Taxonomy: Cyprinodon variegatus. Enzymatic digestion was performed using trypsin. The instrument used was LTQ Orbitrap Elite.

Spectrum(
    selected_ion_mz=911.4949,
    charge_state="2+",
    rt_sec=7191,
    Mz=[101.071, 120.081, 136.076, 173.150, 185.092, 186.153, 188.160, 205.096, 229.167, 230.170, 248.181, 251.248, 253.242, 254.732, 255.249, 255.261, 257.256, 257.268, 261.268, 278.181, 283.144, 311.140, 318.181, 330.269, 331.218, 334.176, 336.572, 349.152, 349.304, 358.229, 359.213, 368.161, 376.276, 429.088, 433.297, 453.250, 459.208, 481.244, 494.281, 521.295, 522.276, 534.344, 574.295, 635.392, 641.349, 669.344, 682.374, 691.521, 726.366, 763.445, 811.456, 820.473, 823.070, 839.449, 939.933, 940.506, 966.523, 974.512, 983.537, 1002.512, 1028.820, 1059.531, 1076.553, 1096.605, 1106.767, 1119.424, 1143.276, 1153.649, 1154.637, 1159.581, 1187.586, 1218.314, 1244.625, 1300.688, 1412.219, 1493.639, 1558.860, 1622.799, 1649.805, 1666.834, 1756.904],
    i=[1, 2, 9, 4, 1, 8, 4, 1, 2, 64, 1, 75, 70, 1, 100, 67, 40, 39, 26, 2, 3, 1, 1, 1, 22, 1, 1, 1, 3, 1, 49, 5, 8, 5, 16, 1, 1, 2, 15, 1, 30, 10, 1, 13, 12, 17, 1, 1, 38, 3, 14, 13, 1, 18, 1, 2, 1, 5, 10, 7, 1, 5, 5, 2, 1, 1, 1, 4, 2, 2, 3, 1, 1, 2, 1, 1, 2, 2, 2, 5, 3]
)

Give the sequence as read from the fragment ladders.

The precursor is at m/z 911.4949, its charge is 2+, and its neutral mass is 1820.975 Da.

y series (read from the C-terminus; start 19.018, water plus a proton):
y1 376.276: +357.258 = K(+229.16)
y2 433.297: +57.021 = G
y3 534.344: +101.047 = T
y4 635.392: +101.048 = T
y5 763.445: +128.053 = Q
y6 820.473: +57.028 = G
y7 983.537: +163.064 = Y
y9 1153.649: +170.112 = a gap that fits A + V, or G + L/I (order open)
From the last y ion to the whole peptide (MH+): 668.33 = a stretch of undetermined residues

b ladder (N-terminus first), start = proton (1.007):
b1 359.213: +358.206 = E with the terminal +229.16
b2 522.276: +163.063 = Y
b3 669.344: +147.068 = F
b4 726.366: +57.022 = G
b5 839.449: +113.083 = L/I
b6 1002.512: +163.063 = Y
b7 1059.531: +57.019 = G
b8 1187.586: +128.055 = Q

The spectrum matches [TMT6plex]-EYFGLYGQTTGK[TMT6plex], whose calculated mass is 1820.971 Da. Telling L from I takes more than these masses.

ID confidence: 99%
Fragment matches: y1 376.276 | y2 433.297 | y3 534.344 | y4 635.392 | y5 763.445 | y6 820.473 | y7 983.537 | y9 1153.649 | b1 359.213 | b2 522.276 | b3 669.344 | b4 726.366 | b5 839.449 | b6 1002.512 | b7 1059.531 | b8 1187.586 | a1 331.218 | a2 494.281 | a3 641.349 | a5 811.456 | a6 974.512 | internal FGL 318.181 | internal GLY 334.176 | internal YGQ 349.152 | internal YFG 368.161 | internal YFGL 481.244 | imm(Q) 101.071 | imm(F) 120.081 | imm(Y) 136.076 | cleaved tag 230.170